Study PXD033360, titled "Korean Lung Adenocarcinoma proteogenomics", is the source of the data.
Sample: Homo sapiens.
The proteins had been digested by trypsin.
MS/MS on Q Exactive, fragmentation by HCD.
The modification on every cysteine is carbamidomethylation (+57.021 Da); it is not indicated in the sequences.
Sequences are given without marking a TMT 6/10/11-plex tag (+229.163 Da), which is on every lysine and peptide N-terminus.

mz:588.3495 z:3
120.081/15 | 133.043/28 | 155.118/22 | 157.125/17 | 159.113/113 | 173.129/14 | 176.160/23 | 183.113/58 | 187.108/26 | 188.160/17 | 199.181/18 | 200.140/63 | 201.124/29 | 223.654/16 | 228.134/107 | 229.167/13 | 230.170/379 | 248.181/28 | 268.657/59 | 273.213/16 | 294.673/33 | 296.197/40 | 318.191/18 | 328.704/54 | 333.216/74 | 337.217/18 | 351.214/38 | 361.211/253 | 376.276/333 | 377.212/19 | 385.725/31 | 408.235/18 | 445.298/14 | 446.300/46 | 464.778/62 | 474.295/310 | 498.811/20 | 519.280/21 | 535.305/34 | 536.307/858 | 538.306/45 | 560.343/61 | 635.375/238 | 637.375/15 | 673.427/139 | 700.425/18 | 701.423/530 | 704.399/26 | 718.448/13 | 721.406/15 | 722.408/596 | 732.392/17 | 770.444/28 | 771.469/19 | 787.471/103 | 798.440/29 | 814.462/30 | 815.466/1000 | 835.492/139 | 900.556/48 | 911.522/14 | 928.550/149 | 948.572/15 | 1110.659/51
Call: MININILSVCK [almost certain]
Bond coverage: 9 of 10 | From protein: Very-long-chain 3-oxoacyl-CoA reductase (HSD17B12, Q53GQ0) | Measured neutral mass: 1762.027 Da | Stretches of unproven order: N3-I4
Peak labels:
- imm(C(cam)), 133.043
- internal-SV-CO, 159.113
- internal-LS-CO, 173.129
- internal-LS-H2O, 183.113
- internal-SV, 187.108
- internal-IN-CO, 200.140
- internal-LS, 201.124
- internal-IN, 228.134
- intact tag, 230.170
- y2++, 268.657
- y3++, 318.191
- a1+, 333.216
- b1+, 361.211
- y1+, 376.276
- a2+, 446.300
- b2+, 474.295
- y2-NH3+, 519.280
- y2+, 536.307
- a3+, 560.343
- y3+, 635.375
- a4+, 673.427
- b4+, 701.423
- y4-H2O+, 704.399
- y4+, 722.408
- a5+, 787.471
- b5-NH3+, 798.440
- b5+, 815.466
- y5+, 835.492
- a6+, 900.556
- b6-NH3+, 911.522
- b6+, 928.550
- y6+, 948.572
- b8-H2O+, 1110.659